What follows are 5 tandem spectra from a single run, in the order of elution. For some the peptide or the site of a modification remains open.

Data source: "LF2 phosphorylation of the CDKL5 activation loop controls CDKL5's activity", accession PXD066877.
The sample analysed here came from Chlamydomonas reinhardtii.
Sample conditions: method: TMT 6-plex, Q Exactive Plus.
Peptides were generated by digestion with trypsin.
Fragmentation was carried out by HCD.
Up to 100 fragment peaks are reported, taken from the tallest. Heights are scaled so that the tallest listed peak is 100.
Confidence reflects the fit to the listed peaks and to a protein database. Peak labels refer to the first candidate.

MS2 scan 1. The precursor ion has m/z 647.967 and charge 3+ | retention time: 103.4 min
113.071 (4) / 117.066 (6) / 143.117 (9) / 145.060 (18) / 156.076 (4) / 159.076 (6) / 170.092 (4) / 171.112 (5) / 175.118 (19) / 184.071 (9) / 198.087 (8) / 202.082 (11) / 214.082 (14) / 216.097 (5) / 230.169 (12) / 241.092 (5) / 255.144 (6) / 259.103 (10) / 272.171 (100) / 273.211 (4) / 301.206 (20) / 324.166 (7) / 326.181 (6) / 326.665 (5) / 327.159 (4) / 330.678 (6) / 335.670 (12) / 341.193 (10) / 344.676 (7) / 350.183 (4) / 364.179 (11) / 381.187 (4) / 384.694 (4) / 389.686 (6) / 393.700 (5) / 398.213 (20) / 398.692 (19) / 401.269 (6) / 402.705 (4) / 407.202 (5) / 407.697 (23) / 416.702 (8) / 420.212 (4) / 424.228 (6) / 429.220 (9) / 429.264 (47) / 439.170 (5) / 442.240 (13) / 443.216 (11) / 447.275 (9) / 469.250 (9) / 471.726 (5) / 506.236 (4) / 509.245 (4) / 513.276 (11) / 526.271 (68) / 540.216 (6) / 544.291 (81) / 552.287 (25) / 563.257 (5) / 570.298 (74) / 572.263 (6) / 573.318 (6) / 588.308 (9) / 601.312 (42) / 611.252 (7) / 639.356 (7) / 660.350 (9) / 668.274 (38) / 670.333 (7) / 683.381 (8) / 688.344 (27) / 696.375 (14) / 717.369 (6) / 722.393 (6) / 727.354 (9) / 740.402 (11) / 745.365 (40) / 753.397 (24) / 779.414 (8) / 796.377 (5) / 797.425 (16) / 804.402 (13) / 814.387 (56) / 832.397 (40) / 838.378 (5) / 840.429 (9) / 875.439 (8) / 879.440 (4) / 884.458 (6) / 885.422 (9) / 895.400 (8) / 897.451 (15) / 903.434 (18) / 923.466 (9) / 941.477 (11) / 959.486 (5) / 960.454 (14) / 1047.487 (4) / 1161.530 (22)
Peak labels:
ion	m/z
y1	175.118
y2	272.171
y3	439.170
y4	540.216
y5	611.252
y6	668.274
y8	838.378
y9	895.400
b1	301.206
b2	429.264
b3	544.291
b4	601.312
b5	688.344
b6	745.365
b7	832.397
b8	903.434
b9	960.454
b10	1047.487
b12	1161.530
y2-NH3	255.144
y3-H3PO4	341.193
y4-H3PO4	442.240
y5-H3PO4	513.276
y6-H3PO4	570.298
y7-H3PO4	683.381
y8-H3PO4	740.402
y9-H3PO4	797.425
y10-H3PO4	884.458
y11-H3PO4	941.477
b5-H2O	670.333
b6-H2O	727.354
b7-H2O	814.387
b8-H2O	885.422
a1	273.211
a2	401.269
a4	573.318
a5	660.350
a6	717.369
a7	804.402
a8	875.439
internal GS-CO	117.066
internal GL-CO	143.117
internal GS	145.060
internal SA	159.076
internal GL	171.112
internal GSG-H2O	184.071
internal GSA-H2O	198.087
internal GSG	202.082
internal GSA	216.097
internal GSGG	259.103
whole tag	230.169
Putative peptide: (+229.16)-AQN(+0.98)GSGSAGSGGLGATS(+79.97)PR (prob. 90%)

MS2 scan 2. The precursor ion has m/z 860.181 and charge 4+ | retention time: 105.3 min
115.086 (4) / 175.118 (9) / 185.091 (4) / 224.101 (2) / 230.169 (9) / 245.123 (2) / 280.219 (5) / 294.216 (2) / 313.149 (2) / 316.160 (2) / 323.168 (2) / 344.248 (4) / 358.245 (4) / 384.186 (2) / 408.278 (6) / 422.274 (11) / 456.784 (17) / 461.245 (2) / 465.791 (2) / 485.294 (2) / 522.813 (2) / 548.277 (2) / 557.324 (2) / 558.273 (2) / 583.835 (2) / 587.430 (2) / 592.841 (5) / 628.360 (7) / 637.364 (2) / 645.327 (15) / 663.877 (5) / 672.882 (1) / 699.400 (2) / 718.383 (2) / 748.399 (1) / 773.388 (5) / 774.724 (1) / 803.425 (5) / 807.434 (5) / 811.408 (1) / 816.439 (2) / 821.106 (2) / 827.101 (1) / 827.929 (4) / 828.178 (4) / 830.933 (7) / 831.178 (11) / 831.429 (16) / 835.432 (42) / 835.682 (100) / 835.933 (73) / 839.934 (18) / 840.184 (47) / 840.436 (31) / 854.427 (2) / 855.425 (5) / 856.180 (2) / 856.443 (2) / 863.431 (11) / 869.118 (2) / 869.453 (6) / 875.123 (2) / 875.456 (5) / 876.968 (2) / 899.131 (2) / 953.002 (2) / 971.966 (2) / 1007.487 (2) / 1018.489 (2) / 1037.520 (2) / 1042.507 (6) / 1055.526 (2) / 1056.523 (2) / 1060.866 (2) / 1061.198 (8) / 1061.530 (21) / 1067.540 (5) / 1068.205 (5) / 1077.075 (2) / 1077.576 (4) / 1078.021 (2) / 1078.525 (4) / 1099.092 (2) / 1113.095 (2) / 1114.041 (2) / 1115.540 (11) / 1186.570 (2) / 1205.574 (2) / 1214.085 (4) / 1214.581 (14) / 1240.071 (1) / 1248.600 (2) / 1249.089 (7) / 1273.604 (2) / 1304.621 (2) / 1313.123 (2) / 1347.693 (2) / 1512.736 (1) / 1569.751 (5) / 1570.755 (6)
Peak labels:
ion	m/z
y1	175.118
y5	461.245
y6	548.277
y7	645.327
y7++	323.168
y9	773.388
y12	1018.489
y13	1115.540
y13++	558.273
y14	1186.570
y15	1273.604
y18	1569.751
y19++	863.431
y23++	1042.507
y24++	1078.021
y28++	1214.085
b1	587.430
b1++	294.216
b2++	358.245
b3++	422.274
b19+++	774.724
y2-NH3	245.123
y3-NH3	316.160
y19-H2O++	854.427
y28-NH3++	1205.574
y29-H3PO4++	1248.600
b4-H3PO4++	456.784
b5-H3PO4++	485.294
b7-H3PO4++	557.324
b8-H3PO4++	592.841
b9-H3PO4++	628.360
b10-H3PO4++	663.877
b11-H3PO4++	699.400
b13-H3PO4++	807.434
b18-H3PO4++	1077.075
b25-H3PO4++	1347.693
precursor-H3PO4++++	835.432
precursor-H2O++++	855.425
internal SGAP	313.149
internal PQAS	384.186
whole tag	230.169
precursor-H3PO4++++ 13C	835.682
precursor-H3PO4++++ 13C2	835.933
b18-H3PO4++ 13C	1077.576
y24++ 13C	1078.525
y28++ 13C	1214.581
y18 13C	1570.755
Putative peptide: (+229.16)-K(+229.16)QQS(+79.97)GGSAAAATDRPQASAPSASGAPSGAASR isolated at M+1 (prob. 75%) or (+229.16)-K(+229.16)QQSGGS(+79.97)AAAATDRPQASAPSASGAPSGAASR isolated at M+1 (prob. 25%)
The doubt is over which residue is modified.

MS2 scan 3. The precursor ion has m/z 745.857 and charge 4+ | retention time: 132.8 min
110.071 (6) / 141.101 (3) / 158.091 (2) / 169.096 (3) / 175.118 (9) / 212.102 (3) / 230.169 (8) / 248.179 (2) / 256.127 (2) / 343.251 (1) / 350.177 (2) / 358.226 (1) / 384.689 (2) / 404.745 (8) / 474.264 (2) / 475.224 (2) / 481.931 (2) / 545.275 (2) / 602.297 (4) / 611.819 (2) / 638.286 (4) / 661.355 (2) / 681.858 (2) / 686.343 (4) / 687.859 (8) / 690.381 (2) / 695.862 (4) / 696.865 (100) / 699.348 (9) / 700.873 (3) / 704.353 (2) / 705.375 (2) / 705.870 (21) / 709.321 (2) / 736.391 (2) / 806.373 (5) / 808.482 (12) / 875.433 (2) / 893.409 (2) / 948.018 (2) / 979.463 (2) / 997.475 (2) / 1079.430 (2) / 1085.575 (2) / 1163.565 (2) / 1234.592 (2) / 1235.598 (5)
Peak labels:
ion	m/z
y1	175.118
y5	475.224
y6	638.286
y7	709.321
y8	806.373
y9	893.409
b1	358.226
b8	1085.575
b9++	611.819
b10++	661.355
y1-NH3	158.091
b11-H3PO4++	695.862
b15-H3PO4++	875.433
H immonium	110.071
whole tag	230.169
Putative peptide: (+229.16)-QQLEATGQHVS(+79.97)QSGSAPASPAYGGADR isolated at M+1 (prob. 65%) or (+229.16)-QQLEATGQHVSQSGS(+79.97)APASPAYGGADR isolated at M+1 (prob. 10%) or (+229.16)-QQLEATGQHVSQS(+79.97)GSAPASPAYGGADR isolated at M+1 (prob. 10%)
The doubt is over which residue is modified.

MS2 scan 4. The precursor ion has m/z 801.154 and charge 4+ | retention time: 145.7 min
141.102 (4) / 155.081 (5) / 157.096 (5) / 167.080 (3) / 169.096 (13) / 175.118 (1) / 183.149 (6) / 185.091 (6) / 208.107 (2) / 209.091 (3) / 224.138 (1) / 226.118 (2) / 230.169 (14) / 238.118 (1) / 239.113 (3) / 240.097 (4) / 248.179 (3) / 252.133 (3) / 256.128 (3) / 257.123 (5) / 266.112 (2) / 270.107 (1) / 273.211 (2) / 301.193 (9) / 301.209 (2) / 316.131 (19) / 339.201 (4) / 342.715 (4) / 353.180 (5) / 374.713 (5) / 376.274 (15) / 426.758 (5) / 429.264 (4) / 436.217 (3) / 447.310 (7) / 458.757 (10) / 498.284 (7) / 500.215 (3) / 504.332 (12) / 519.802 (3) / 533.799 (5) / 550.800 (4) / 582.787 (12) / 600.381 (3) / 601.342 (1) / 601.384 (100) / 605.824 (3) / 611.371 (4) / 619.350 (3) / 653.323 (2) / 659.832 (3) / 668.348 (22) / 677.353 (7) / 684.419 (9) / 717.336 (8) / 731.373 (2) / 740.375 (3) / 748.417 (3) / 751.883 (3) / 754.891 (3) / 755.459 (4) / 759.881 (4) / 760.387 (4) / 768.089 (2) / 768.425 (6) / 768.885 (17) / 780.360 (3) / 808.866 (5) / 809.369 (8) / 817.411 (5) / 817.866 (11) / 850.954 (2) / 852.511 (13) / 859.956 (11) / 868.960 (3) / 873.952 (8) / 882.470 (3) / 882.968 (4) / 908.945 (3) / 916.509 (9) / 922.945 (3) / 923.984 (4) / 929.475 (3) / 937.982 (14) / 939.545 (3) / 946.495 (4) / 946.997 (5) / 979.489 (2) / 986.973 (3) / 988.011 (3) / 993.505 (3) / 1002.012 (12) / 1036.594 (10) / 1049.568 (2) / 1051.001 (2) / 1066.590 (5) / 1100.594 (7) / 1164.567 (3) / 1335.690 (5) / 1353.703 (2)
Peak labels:
ion	m/z
y1	376.274
y2	447.310
y3	504.332
y4	601.384
y4++	301.193
y5	748.417
y5++	374.713
y7	916.509
y7++	458.757
y9	1100.594
y9++	550.800
b1	301.209
b2	429.264
b6	979.489
b8	1164.567
b8++	582.787
b11++	717.336
b16++	922.945
b17++	986.973
b18++	1051.001
y5-CH4SO	684.419
y5-CH4SO++	342.715
y6-CH4SO	755.459
y7-CH4SO	852.511
y7-CH4SO++	426.758
y8-CH4SO	939.545
y9-CH4SO	1036.594
y10-H2O++	605.824
b3-H3PO4	498.284
b4-H3PO4	611.371
b8-H3PO4	1066.590
b8-H3PO4++	533.799
b11-H3PO4	1335.690
b11-H3PO4++	668.348
b13-H3PO4++	740.375
b13-H2O++	780.360
b14-H3PO4++	768.885
b14-H2O++	808.866
b15-H3PO4++	817.411
b16-H3PO4++	873.952
b17-H3PO4++	937.982
b18-H3PO4++	1002.012
a1	273.211
internal PA-CO	141.102
internal PG	155.081
internal PS-CO	157.096
internal PS-H2O	167.080
internal PA	169.096
internal PS	185.091
internal QP	226.118
internal SPA-H2O	238.118
internal SPA	256.128
internal QQ	257.123
internal PGD	270.107
internal PAM(+15.99)	316.131
internal PLQ	339.201
internal PSPA	353.180
internal PSPAM(+15.99)	500.215
whole tag	230.169
b14-H2O++ 13C	809.369
Putative peptide: (+229.16)-AQS(+79.97)INRGQPGDGSGPLQQPSPAM(+15.99)PGAK(+229.16) isolated at M+1 (prob. 99%)

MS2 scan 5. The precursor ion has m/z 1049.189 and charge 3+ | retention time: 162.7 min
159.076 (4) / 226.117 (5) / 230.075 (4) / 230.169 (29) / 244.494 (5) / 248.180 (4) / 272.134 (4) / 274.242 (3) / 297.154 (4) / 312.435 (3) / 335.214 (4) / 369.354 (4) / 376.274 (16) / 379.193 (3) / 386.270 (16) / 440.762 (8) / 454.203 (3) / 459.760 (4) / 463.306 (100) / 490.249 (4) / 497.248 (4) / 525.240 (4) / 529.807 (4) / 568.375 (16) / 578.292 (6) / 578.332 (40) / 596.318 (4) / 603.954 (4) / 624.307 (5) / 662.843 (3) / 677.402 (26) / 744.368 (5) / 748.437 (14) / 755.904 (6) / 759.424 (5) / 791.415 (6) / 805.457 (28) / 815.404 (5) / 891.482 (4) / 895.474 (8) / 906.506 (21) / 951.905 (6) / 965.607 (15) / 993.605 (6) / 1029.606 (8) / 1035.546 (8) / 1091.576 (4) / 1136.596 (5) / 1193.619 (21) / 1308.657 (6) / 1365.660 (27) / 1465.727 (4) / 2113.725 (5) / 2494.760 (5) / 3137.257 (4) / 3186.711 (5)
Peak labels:
ion	m/z
y1	376.274
y2	463.306
y3	578.332
y4	677.402
y5	748.437
y6	805.457
y7	906.506
y8	1035.546
y9	1136.596
y10	1193.619
y12	1365.660
b1	386.270
b7++	578.292
b3-H3PO4	568.375
b4-H3PO4++	335.214
b7-CH4SO	1091.576
b14-H3PO4++	755.904
b15-H3PO4++	791.415
internal GT	159.076
internal PAG	226.117
internal GDG	230.075
whole tag	230.169
Putative peptide: (+229.16)-RLS(+79.97)TM(+15.99)QLPAGGGGGAVGDGTETGAVDSK(+229.16) isolated at M+2 (prob. 85%) or (+229.16)-RLST(+79.97)M(+15.99)QLPAGGGGGAVGDGTETGAVDSK(+229.16) isolated at M+2 (prob. 15%)
The doubt is over which residue is modified.